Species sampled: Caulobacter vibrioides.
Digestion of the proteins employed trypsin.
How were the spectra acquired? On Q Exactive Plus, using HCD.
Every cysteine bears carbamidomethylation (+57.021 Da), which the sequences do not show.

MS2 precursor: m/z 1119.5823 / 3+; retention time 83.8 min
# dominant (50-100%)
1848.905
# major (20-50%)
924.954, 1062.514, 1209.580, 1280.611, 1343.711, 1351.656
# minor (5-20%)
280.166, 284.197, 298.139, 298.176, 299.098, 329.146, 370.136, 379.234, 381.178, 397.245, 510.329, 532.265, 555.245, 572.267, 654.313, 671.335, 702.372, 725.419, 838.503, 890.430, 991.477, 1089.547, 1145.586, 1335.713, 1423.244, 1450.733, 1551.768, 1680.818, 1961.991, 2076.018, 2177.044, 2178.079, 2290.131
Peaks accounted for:
532.27	y4
702.37	y6
890.43	y8
991.48	y9
1062.51	y10
1209.58	y11
1280.61	y12
1351.66	y13
1450.73	y14
1551.77	y15
1680.82	y16
1848.91	y18
924.95	y18^2
1961.99	y19
2076.02	y21
1145.59	y23^2
1343.71	y27^2
284.20	b3
671.34	b7
654.31	b7-17
280.17	int. PVT-18
298.14	int. PAE
298.18	int. PVT
329.15	int. VND
397.25	int. PVTV
510.33	int. PVTVL
First choice: ALVNDSAPVTVLTGGLPAETVAAFATGMGIGHYR
Certainty: 0.99
Also possible: none close
Calculated monoisotopic mass: 3355.7235 Da
Matched intensity: 76%
Protein: Probable cytosol aminopeptidase (pepA, A0A0H3C759)
Protein positions: 134-167
Protein's organism: Caulobacter vibrioides